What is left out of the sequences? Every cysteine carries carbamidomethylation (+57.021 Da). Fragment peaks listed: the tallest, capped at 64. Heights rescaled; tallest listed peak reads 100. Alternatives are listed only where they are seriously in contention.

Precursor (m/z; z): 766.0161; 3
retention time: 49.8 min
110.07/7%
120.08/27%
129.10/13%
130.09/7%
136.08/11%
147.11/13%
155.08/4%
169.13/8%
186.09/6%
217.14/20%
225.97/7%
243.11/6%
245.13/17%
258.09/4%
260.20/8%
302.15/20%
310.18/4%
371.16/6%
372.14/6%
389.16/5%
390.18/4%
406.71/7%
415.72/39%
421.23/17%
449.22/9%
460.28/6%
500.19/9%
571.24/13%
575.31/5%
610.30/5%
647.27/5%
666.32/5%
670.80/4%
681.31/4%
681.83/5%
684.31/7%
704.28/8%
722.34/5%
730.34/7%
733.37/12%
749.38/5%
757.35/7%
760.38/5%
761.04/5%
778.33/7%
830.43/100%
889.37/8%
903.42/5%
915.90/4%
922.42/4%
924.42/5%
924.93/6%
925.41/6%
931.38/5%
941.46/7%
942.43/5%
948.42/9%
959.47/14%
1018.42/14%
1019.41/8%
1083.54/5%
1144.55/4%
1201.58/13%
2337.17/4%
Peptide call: IMGFPCNQFGGQEPGTDAEIK (prob. 99%)
Elemental formula: C99H150N26O33S2
Calculated mass: 2295.0300 Da
Precursor mass error: -1.5 ppm
Bonds covered: 13 of 20
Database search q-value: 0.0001
Residues the ladder does not order: I1-M2, P5-Q8, G11-Q12, G15-T16, A18-E19
Fragment matches: 147.11 is y1, 260.20 is y2, 460.28 is y4, 575.31 is y5, 733.37 is y7, 830.43 is y8, 415.72 is y8^2, 959.47 is y9, 1144.55 is y11, 1201.58 is y12, 924.42 is y17^2, 245.13 is b2, 302.15 is b3, 449.22 is b4, 948.42 is b8, 129.10 is y1-18, 130.09 is y1-17, 406.71 is y8-18^2, 941.46 is y9-18, 942.43 is y9-17, 666.32 is y13-17^2, 730.34 is y14-17^2, 915.90 is y17-17^2, 931.38 is b8-17, 217.14 is a2, 421.23 is a4, 155.08 is internal PG, 186.09 is internal GQ, 243.11 is internal NQ, 258.09 is internal PC, 371.16 is internal PGTD, 571.24 is internal PGTDAE, 704.28 is internal PCNQFG, 120.08 is F immonium

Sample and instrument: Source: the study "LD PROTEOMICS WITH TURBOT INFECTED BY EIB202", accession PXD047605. The sample was obtained from Scophthalmus maximus. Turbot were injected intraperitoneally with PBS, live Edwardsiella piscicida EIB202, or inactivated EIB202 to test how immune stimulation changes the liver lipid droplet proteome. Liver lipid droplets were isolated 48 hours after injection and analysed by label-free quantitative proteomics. Cleaved with trypsin. Fragmentation by HCD; spectra measured on Q Exactive HF.